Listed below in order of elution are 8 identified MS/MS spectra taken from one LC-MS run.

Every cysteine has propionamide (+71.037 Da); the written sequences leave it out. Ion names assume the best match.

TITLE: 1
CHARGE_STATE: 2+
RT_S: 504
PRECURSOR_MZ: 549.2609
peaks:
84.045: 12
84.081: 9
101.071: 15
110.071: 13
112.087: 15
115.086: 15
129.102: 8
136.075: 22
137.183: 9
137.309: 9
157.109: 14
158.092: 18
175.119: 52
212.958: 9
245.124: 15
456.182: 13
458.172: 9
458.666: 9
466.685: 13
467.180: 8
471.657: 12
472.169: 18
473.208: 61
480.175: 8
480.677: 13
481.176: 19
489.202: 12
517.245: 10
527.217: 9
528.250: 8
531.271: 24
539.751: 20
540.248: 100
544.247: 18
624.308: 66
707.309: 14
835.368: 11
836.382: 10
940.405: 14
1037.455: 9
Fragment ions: 175.12 y1, 624.31 y5, 940.41 y8, 473.21 b4, 544.25 b5, 707.31 b6, 835.37 b7, 157.11 y1-18, 158.09 y1-17, 245.12 y2-17, 456.18 b4-17, 527.22 b5-17, 539.75 precursor-18^2, 540.25 precursor-17^2, 84.05 imm(Q-17), 101.07 imm(Q), 112.09 imm(R-17), 136.08 imm(Y)
Best candidate: RSNDAYQSR isolated at M+1 (99%)
PTMs: none | Cleavages seen: 6 of 8 | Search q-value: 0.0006 | Protein match: Cystatin-C (CST3, P01035) | Order not fixed by the main ion series: S2-D4

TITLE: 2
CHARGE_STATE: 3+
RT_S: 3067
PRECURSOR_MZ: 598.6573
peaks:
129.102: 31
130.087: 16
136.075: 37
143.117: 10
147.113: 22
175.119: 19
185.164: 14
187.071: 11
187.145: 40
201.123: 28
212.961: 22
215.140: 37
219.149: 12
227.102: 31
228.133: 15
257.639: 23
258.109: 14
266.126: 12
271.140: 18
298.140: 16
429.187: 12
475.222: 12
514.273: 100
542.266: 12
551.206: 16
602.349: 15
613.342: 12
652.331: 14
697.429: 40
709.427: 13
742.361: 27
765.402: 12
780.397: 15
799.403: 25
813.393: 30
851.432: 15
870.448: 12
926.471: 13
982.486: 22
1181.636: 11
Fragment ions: 175.12 y1, 514.27 y4, 257.64 y4^2, 613.34 y5, 799.40 y7, 870.45 y8, 697.43 b6, 258.11 internal EAG, 298.14 internal PEA
Best candidate: KLEVQVPEAGEVPQNR isolated at M+1 (90%)
PTMs: none | Cleavages seen: 6 of 15 | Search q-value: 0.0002 | Protein match: Synaptotagmin-like protein 2 (SYTL2, A0AAA9SA75) | Order not fixed by the main ion series: K1-V6, P7-E8, G10-E11, P13-N15

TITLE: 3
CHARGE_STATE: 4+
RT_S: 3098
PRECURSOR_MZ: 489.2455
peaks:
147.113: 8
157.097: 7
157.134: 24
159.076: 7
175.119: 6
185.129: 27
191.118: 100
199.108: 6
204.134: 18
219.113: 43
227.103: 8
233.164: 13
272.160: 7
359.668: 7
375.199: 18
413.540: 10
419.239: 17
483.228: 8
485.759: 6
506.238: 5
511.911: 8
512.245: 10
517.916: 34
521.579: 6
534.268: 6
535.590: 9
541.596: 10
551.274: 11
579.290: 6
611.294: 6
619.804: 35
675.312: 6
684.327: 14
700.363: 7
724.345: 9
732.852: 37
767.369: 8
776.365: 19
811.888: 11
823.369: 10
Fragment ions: 147.11 y1, 204.13 y2, 375.20 y4, 700.36 y7, 485.76 y9^2, 551.27 y10^2, 619.80 y11^2, 413.54 y11^3, 684.33 y12^2, 732.85 y13^2, 776.37 y14^2, 517.92 y14^3, 811.89 y15^2, 541.60 y15^3, 579.29 y16^3, 219.11 b2, 611.29 y11-17^2, 724.35 y13-17^2, 767.37 y14-18^2, 191.12 a2, 157.13 internal LA-28, 159.08 internal AS, 185.13 internal LA, 199.11 internal PE-28, 227.10 internal PE, 272.16 internal LAS
Best candidate: AFLASPEHMNRPIN(deam)GNGK (90%)
PTMs: deamidation on N14 | Cleavages seen: 12 of 17 | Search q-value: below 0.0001 | Protein match: Glutathione S-transferase P (GSTP1, P28801) | Order not fixed by the main ion series: A1-F2, N10-R11, P12-N14, G15-N16

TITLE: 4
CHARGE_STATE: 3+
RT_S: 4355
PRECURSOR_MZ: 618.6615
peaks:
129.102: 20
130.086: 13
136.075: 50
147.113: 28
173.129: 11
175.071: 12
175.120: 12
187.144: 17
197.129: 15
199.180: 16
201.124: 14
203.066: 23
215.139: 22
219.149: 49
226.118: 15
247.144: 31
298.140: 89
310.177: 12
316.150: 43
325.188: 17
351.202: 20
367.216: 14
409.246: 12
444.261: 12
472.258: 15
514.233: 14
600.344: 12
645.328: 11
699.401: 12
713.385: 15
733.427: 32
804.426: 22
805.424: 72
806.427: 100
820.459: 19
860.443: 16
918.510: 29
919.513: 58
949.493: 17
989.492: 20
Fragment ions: 147.11 y1, 310.18 y2, 409.25 y3, 733.43 y6, 367.22 y6^2, 820.46 y7, 949.49 y8, 129.10 y1-18, 130.09 y1-17, 645.33 b6-18, 215.14 a2, 325.19 internal PQV, 136.08 imm(Y)
Best candidate: ELYGSILQESPQVVYK isolated at M+1 (90%)
PTMs: none | Cleavages seen: 6 of 15 | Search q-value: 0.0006 | Protein match: Phosphatidate cytidylyltransferase, mitochondrial (TAMM41, Q32L81) | Order not fixed by the main ion series: E1-Q8, P11-V13

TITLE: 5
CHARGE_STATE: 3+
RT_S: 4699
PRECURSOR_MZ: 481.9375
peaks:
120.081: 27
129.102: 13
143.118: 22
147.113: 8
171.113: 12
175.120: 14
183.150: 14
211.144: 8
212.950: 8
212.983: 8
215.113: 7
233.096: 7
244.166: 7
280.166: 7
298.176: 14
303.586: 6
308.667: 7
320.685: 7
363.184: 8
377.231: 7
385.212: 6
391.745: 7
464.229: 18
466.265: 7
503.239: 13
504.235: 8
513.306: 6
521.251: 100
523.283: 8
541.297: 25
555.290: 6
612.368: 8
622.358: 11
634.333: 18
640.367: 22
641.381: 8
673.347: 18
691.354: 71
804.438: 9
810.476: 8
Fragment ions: 175.12 y1, 363.18 y3, 464.23 y4, 521.25 y5, 634.33 y6, 691.35 y7, 804.44 y8, 211.14 b2, 298.18 b3, 385.21 b4, 541.30 b6, 640.37 b7, 810.48 b9, 215.11 y2-17, 503.24 y5-18, 308.67 y6-18^2, 673.35 y7-18, 280.17 b3-18, 466.27 b5-18, 523.28 b6-18, 622.36 b7-18, 183.15 a2, 513.31 a6, 612.37 a7, 143.12 internal LG-28, 171.11 internal LG, 233.10 internal TM
Best candidate: PISSVGVLGLGTMGR (99%)
PTMs: none | Cleavages seen: 11 of 14 | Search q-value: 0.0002 | Protein match: Peroxisomal bifunctional enzyme (EHHADH, A0AAA9SND8) | Order not fixed by the main ion series: P1-I2, V5-G6, M13-G14

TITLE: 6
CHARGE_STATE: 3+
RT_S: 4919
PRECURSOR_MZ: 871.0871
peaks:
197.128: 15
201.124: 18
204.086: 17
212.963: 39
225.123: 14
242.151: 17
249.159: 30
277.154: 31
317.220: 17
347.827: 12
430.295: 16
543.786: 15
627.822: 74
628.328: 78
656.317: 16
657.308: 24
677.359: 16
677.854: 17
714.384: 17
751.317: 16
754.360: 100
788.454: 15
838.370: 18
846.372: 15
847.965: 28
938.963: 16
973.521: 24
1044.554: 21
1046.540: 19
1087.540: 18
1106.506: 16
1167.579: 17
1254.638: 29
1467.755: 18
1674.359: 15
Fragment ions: 317.22 y3, 430.30 y4, 788.45 y8, 973.52 y10, 1044.55 y11, 846.37 b7, 714.38 y7-17, 838.37 b15-18^2
Best candidate: AHEPTYFTVDCTEAGQGDVSIGIK isolated at M+2 (90%)
PTMs: only the fixed ones | Cleavages seen: 6 of 23 | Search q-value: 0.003 | Order not fixed by the main ion series: A1-F7, T8-E13, G15-Q16, G17-S20, G22-K24

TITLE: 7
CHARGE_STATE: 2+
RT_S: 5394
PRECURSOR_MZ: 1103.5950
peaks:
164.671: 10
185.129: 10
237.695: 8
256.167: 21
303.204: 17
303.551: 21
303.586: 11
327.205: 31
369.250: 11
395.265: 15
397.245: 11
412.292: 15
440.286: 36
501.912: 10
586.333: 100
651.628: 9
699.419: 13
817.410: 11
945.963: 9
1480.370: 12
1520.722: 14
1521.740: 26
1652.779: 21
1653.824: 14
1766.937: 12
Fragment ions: 303.20 y3, 586.33 y5, 699.42 y6, 1521.74 y13, 1652.78 y14, 256.17 b3, 327.21 b4, 440.29 b5, 412.29 a5, 185.13 internal AL, 369.25 internal ALAL
Best candidate: AALALLMGN(deam)FSCELLPWGVK isolated at M+1 (90%)
PTMs: deamidation on N9 | Cleavages seen: 8 of 19 | Protein match: 11-beta-hydroxysteroid dehydrogenase type 2 (HSD11B2, O77667) | Order not fixed by the main ion series: A1-L3, G8-L14, P16-W17, G18-K20

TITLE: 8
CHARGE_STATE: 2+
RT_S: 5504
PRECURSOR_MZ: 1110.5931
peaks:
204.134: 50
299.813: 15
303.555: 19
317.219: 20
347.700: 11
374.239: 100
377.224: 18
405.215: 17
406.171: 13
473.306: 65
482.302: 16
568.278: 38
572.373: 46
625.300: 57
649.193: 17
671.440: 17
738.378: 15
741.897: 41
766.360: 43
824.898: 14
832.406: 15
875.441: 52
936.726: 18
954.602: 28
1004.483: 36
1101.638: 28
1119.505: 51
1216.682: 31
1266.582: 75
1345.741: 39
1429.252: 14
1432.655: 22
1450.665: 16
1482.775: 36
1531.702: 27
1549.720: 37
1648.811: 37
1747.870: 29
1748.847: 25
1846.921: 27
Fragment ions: 204.13 y2, 317.22 y3, 374.24 y4, 473.31 y5, 572.37 y6, 671.44 y7, 954.60 y10, 1101.64 y11, 1216.68 y12, 1345.74 y13, 1482.78 y14, 741.90 y14^2, 405.22 b3, 568.28 b4, 625.30 b5, 738.38 b6, 875.44 b7, 1004.48 b8, 1119.51 b9, 1266.58 b10, 1450.67 b12, 1549.72 b13, 1648.81 b14, 824.90 b14^2, 1747.87 b15, 1846.92 b16, 1432.66 b12-18, 1531.70 b13-18, 766.36 b13-18^2, 377.22 a3
Best candidate: RTFYGLHEDFPSVVVVGLGK (99%)
PTMs: none | Cleavages seen: 15 of 19 | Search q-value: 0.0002 | Protein match: Cytosol aminopeptidase (LAP3, P00727) | Order not fixed by the main ion series: R1-F3, P11-S12, G19-K20

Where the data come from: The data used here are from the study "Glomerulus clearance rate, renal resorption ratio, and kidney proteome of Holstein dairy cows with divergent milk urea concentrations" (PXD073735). Sample origin: Bos taurus. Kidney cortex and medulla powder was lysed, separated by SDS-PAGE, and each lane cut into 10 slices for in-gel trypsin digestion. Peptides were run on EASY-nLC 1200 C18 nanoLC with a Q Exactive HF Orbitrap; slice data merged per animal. Recorded for this sample: strain: German Holstein; material: kidney cortex and medulla; medium: total mixed ration, 15% crude protein. Proteins were subjected to digestion with trypsin. Which instrument? Q Exactive HF.